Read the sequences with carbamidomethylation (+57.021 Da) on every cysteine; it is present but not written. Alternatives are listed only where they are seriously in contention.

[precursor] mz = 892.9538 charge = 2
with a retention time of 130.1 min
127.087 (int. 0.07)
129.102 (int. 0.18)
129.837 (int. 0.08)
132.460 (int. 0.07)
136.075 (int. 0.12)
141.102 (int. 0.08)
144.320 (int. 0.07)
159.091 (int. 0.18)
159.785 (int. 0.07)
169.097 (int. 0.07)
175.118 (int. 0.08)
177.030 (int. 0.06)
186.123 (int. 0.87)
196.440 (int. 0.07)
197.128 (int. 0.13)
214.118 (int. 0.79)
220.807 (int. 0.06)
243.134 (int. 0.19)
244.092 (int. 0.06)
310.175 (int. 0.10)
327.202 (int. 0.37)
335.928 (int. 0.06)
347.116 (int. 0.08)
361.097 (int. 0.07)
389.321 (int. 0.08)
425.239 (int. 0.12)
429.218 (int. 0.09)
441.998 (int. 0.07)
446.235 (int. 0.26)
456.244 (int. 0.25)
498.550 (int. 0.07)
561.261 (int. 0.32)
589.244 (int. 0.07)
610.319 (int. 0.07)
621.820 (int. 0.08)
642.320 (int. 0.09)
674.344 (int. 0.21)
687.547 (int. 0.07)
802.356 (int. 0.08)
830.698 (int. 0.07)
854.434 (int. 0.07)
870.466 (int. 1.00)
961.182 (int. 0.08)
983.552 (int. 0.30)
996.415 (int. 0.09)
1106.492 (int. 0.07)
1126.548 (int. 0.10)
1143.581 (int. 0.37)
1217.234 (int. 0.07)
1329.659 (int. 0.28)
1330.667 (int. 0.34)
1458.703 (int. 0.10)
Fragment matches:
mz,ion
446.235,y4
561.261,y5
674.344,y6
870.466,y8
983.552,y9
1143.581,y10
1329.659,y11
1458.703,y12
214.118,b2
327.202,b3
456.244,b4
642.320,b5
802.356,b6
129.102,y1-H2O
1126.548,y10-NH3
310.175,b3-NH3
186.123,a2
197.128,internal PV
243.134,internal LE
347.116,internal WC
425.239,internal PVID
589.244,internal LEWC
610.319,internal PVIDAN
159.091,imm(W)
1330.667,y11 iso1
Leading candidate: NVLEWCLPVIDANNK, 0.99
Matched intensity: 77% | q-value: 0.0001 | From protein: Coatomer subunit delta (ARCN1, A0A671UKN7) | Neutral mass: 1783.893 Da | Residues whose order the peaks leave open: N1-V2, P8-V9, A12-K15

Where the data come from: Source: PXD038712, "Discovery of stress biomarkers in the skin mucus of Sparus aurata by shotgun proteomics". organism=Sparus aurata. Protease for the digest: trypsin. The mass spectrometer was Q Exactive.